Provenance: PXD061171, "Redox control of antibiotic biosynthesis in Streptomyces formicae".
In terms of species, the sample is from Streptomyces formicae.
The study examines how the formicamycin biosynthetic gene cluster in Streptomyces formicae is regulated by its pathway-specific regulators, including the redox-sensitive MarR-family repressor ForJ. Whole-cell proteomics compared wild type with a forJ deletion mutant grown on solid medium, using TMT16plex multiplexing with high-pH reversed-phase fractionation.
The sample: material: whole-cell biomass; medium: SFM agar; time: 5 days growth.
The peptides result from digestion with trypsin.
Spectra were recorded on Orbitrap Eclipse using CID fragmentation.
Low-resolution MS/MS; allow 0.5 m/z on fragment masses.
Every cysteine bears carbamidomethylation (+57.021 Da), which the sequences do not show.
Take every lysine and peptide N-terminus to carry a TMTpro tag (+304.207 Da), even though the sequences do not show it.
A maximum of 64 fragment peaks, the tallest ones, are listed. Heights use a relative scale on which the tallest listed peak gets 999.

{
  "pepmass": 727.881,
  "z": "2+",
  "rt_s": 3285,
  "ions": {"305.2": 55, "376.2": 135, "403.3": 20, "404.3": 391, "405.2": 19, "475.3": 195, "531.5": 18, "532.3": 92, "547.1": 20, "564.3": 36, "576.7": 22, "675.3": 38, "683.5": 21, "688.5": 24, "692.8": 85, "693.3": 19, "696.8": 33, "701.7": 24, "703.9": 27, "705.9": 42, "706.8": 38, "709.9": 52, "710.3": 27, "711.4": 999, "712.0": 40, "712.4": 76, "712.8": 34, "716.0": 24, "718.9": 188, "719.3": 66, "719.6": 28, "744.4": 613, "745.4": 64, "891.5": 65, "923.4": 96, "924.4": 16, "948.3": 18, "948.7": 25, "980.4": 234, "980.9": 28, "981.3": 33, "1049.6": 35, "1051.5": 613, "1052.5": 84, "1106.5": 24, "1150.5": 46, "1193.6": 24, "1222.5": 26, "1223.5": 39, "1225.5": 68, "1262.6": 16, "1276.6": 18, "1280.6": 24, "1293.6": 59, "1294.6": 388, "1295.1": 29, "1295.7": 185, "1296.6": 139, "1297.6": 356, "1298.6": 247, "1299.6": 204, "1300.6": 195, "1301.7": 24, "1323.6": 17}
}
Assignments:
564.3,y6
711.4,y7
923.4,y9
980.4,y10
1051.5,y11
404.3,b1
475.3,b2
532.3,b3
744.4,b5
891.5,b6
1049.6,b8
1106.5,b9
1193.6,b10
1280.6,b11
693.3,y7-H2O
1262.6,b11-H2O
376.2,a1
718.9,p-H2O++
405.2,b1 M+1
745.4,b5 M+1
924.4,y9 M+1
1052.5,y11 M+1
Rank 1: VAGPDFGTGSSR (0.99)
PTMs: only the fixed ones
Formula: C56[13C]7H100N16[15N]2O21
Monoisotopic mass: 1453.7486 Da
Intensity explained: 57%
Backbone bonds with an ion: 9 of 11
Protein: 3-isopropylmalate dehydratase small subunit (leuD, A0A291QGB7)
Protein positions: 66-77
Measured neutral mass: 1453.747 Da
Peptide ends: one end was not made by the enzyme
Residues the ladder does not order: P4-D5, G7-T8